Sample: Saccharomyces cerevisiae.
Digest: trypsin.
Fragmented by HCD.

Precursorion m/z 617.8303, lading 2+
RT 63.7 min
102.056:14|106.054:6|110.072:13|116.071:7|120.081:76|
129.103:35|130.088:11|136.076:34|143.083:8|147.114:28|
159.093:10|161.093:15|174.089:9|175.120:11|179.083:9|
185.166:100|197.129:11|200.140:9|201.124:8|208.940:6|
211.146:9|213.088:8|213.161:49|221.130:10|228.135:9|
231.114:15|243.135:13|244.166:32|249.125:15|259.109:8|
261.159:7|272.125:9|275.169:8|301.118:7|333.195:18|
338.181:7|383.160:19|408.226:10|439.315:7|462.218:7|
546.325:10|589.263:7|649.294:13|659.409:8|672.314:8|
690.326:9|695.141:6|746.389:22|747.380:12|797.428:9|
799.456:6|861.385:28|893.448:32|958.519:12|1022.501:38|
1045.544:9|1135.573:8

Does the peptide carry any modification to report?
The answer is no.

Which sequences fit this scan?
VLEFGENIWK, secure, 98%

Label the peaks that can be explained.
102.056: immonium E; 120.081: immonium F; 129.103: y1-H2O; 130.088: y1-NH3; 147.114: y1; 159.093: immonium W; 185.166: a2; 200.140: NI-CO internal; 213.161: b2; 228.135: NI internal; 243.135: LE internal; 301.118: GEN internal; 333.195: y2; 746.389: y6; 1022.501: y8

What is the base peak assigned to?
Ion: a2. m/z: 185.166. Corresponds to the first 2 residues (VL), charge 1+, minus CO.

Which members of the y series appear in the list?
y1, y2, y6 and y8.

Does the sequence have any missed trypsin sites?
It has none.

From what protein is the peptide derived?
Probable phospholipase YOR022C, mitochondrial (YOR022C, Q12204), residues 611 to 620.